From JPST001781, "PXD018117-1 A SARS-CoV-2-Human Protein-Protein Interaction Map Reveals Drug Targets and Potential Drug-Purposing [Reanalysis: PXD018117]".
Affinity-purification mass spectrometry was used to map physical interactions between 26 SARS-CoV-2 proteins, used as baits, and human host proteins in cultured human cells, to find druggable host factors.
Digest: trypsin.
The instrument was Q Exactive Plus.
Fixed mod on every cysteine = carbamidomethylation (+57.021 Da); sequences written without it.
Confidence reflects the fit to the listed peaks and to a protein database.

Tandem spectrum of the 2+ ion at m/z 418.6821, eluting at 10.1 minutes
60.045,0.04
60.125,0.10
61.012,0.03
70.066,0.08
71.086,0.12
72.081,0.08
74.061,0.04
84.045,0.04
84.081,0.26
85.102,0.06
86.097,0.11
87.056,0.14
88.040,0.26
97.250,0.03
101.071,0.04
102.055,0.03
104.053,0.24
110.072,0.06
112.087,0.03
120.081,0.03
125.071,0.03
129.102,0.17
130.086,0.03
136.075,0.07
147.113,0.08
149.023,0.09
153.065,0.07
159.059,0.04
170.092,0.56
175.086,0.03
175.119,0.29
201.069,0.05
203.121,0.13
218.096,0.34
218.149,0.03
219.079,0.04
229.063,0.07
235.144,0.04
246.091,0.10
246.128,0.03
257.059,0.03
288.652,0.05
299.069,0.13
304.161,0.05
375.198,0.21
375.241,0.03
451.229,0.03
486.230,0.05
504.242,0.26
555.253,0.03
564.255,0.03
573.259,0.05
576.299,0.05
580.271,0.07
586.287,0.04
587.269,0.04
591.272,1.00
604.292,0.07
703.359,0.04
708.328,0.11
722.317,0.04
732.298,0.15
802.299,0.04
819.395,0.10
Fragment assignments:
immonium S	60.045
immonium E-18	84.045
a1	87.056
immonium E	102.055
immonium M	104.053
immonium R-17	112.087
y1	175.119
internal MS-18	201.069
a2	218.096
internal MS	219.079
b2-17	229.063
b2	246.091
y2	304.161
y3	375.198
y4-18	486.230
y4	504.242
y5-18	573.259
y5	591.272
y6	722.317
Potential peptides:
#1 NMSEAER (prob. 99%)
Chemical formula: C31H53N11O14S
Precursor error: +0.3 ppm
Explained intensity: 45%
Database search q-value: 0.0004
Neutral mass: 835.350 Da
Residues whose order the peaks leave open: none